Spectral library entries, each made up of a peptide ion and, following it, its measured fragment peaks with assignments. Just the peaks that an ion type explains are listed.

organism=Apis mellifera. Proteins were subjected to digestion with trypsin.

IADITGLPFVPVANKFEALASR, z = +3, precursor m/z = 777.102
70.066 200 imm. P
72.083 99 imm. V
86.099 999 imm. L/I
120.080 68 imm. F
157.131 105 a2
175.120 57 y1
185.130 193 b2
197.128 208 int(VP)
245.133 540 y2-NH3
246.133 75 y2-NH3 M+1
262.150 97 y2
300.155 470 b3
385.242 129 int(ITGL)
461.253 86 y8^2
514.302 55 b5
517.320 80 y5
553.299 57 b6-H2O
571.296 206 b6
643.348 95 y12-NH3^2
651.860 581 y12^2
793.412 203 y7
823.446 472 y15^2
1035.554 116 y9
1284.721 57 y12-H2O
1302.708 591 y12
1401.789 62 y13
1645.908 141 y15
1646.889 83 y15 M+1
Match confidence: confident, 99%